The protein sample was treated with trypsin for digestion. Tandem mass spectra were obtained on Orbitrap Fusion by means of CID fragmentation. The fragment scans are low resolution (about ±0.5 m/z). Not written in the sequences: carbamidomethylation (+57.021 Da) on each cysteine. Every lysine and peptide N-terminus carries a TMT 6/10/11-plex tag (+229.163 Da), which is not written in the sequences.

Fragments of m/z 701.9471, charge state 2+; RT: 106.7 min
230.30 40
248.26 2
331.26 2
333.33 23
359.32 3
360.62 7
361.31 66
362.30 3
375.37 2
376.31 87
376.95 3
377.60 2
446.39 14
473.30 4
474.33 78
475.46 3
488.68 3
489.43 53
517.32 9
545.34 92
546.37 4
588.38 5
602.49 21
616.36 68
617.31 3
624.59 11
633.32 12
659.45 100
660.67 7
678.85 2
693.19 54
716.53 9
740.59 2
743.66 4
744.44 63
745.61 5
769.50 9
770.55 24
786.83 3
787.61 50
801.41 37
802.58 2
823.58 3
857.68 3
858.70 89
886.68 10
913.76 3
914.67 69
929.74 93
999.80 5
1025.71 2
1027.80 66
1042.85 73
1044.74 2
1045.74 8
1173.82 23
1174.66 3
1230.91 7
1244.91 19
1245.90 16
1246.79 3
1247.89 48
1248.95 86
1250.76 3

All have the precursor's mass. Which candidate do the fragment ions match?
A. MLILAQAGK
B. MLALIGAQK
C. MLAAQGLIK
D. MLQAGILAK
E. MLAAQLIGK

C, which is MLAAQGLIK. The number of matched b and y ions is 6 for A, 9 for B, 16 for C, 8 for D and 14 for E.

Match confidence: 0.99
Peaks accounted for:
376.31: y1
489.43: y2
602.49: y3
659.45: y4
787.61: y5
858.70: y6
929.74: y7
1042.85: y8
361.31: b1
474.33: b2
545.34: b3
616.36: b4
744.44: b5
801.41: b6
914.67: b7
1027.80: b8
359.32: y1-NH3
769.50: y5-H2O
770.55: y5-NH3
1025.71: y8-NH3
333.33: a1
446.39: a2
517.32: a3
588.38: a4
716.53: a5
886.68: a7
693.19: parent-H2O 2+
362.30: b1 13C
475.46: b2 13C
546.37: b3 13C
617.31: b4 13C
745.61: b5 13C
802.58: b6 13C